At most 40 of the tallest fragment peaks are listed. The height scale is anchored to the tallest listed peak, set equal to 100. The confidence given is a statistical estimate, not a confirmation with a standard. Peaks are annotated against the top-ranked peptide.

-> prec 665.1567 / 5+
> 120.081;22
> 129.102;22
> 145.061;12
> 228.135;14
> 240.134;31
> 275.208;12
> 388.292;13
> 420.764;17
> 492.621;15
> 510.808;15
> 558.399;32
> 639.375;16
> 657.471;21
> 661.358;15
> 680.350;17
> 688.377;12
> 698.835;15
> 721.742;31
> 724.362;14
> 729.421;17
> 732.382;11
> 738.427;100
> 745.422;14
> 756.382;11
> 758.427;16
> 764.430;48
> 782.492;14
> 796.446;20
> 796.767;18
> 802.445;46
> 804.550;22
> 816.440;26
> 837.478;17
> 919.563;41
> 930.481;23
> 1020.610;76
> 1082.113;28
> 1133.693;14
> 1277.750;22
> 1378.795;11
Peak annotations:
- y12²⁺, 698.835
- y19³⁺, 680.350
- b7, 782.492
- imm. F, 120.081
Match: IRQILTGLEQMSGSIGKLPQDFEHAVNSPR (confidence 0.60); or something else (confidence 0.40)
Precursor neutral mass: 3320.747 Da

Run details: The sample analysed here came from Akkermansia muciniphila ATCC BAA-835. The protease used was trypsin. The peptide ions were fragmented by HCD; the mass spectrometer was Orbitrap Exploris 480.